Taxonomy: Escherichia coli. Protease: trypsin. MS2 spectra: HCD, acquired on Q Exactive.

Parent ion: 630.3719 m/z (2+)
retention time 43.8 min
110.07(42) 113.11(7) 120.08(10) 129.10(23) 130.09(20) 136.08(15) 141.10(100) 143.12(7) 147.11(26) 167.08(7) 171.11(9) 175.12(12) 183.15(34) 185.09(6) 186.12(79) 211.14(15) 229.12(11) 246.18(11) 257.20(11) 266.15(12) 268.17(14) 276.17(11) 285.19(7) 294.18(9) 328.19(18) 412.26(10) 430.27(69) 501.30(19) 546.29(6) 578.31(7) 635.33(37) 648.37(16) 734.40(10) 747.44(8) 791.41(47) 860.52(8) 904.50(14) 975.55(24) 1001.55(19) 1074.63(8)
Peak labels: 147.11: y1 | 246.18: y2 | 430.27: y4 | 501.30: y5 | 648.37: y6 | 747.44: y7 | 860.52: y8 | 975.55: y9 | 186.12: b1 | 285.19: b2 | 129.10: y1-H2O | 130.09: y1-NH3 | 412.26: y4-H2O | 268.17: b2-NH3 | 257.20: a2 | 167.08: int PS-H2O | 185.09: int PS | 229.12: int DL | 328.19: int VDL | 120.08: imm. F
Match: [+57.0215]-KVDLVFAPSVK, favoured, 80% / K[+57.0215]VDLVFAPSVK, outside chance, 10%
From protein: Pantothenate synthetase (panC, Q8X930) | Taxon: Escherichia coli | Precursor neutral mass: 1258.729 Da